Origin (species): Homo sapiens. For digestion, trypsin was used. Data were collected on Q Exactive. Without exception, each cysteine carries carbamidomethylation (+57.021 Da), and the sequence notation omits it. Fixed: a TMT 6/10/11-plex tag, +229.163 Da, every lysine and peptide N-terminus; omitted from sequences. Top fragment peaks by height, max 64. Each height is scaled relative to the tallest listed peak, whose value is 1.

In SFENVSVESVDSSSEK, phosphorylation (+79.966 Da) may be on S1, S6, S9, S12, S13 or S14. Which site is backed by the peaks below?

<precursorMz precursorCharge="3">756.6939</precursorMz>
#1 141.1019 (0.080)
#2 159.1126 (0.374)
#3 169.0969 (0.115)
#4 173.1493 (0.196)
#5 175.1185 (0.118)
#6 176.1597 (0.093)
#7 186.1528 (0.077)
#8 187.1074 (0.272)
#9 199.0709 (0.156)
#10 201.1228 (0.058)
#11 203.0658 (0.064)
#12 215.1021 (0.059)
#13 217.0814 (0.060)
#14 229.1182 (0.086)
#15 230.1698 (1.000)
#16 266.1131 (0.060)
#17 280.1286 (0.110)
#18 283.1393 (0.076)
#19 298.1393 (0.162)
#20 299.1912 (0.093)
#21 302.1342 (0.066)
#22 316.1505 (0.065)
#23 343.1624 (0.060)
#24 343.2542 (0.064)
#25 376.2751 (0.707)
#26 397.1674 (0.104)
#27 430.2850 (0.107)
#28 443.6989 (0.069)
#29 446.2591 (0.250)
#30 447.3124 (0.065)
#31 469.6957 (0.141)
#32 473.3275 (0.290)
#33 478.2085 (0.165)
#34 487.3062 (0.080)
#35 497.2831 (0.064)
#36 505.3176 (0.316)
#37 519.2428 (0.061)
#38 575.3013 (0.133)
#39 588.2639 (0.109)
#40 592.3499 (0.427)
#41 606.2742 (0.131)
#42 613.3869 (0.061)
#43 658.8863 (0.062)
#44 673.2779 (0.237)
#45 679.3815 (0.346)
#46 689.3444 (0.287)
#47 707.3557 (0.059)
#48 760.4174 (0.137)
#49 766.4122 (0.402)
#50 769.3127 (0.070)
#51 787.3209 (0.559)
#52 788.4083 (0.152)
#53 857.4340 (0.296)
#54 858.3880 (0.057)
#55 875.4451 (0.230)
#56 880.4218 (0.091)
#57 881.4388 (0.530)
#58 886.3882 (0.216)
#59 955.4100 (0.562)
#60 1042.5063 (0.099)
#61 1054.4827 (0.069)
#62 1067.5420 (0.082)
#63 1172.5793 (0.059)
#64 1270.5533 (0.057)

Ion(s) b3 at 673.2779, b4 at 787.3209 and b5 at 886.3882: match for S1, no match for S6. S1, not S9, is consistent with b3 at 673.2779, b4 at 787.3209 and b5 at 886.3882. Ion(s) y5 at 766.4122, b4 at 787.3209 and y6 at 881.4388: match for S1, no match for S12. The position is S1, as in S[Phospho]FENVSVESVDSSSEK.

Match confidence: very high
Peaks accounted for: 159.1126: int(VS-CO), 169.0969: int(VS-H2O), 187.1074: int(VS), 199.0709: int(ES-H2O), 201.1228: int(VE-CO), 203.0658: int(DS), 215.1021: int(VD), 217.0814: int(ES), 229.1182: int(VE), 230.1698: whole tag, 298.1393: int(SVE-H2O), 302.1342: int(SVD), 316.1505: int(SVE), 343.1624: int(ENV), 376.2751: y1, 397.1674: b1, 446.2591: b2-H3PO4, 487.3062: y2-H2O, 505.3176: y2, 575.3013: b3-H3PO4, 592.3499: y3, 673.2779: b3, 679.3815: y4, 689.3444: b4-H3PO4, 766.4122: y5, 769.3127: b4-H2O, 787.3209: b4, 788.4083: b5-H3PO4, 875.4451: b6-H3PO4, 881.4388: y6, 886.3882: b5, 955.4100: b6-H2O, 1054.4827: b7-H2O, 1067.5420: y8, 1270.5533: b9-H2O